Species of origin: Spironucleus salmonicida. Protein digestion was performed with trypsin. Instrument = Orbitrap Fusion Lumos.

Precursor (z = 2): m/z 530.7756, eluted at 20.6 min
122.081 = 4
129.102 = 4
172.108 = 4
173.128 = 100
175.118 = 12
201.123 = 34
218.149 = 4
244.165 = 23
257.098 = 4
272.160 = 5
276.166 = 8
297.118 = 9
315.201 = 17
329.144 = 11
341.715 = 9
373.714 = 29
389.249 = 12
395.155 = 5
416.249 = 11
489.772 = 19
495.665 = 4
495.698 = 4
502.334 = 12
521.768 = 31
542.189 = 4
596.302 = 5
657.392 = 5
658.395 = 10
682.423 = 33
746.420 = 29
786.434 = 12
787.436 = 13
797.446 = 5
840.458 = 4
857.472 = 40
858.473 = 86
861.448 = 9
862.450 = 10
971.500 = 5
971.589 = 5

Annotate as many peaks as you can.
- 175.118: y1
- 276.166: y2
- 389.249: y3
- 502.334: y4
- 746.420: y6
- 373.714: y6^2+
- 861.448: y7
- 682.423: y6-64
- 341.715: y6-64^2+
- 797.446: y7-64
- 297.118: b3-18
- 395.155: b4-17
- 542.189: b5-17
- 172.108: a2
- 521.768: parent-18^2+

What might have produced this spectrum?
QADPM(ox)LLTR
Estimated confidence: 0.99
Likely also present: SIAEQITAPK, charge 2, m/z 529.30; its peaks: b2 201.123, y2 244.165, b3 272.160, y3 315.201, y4 416.249, y6 657.392, y7 786.434, y8 857.472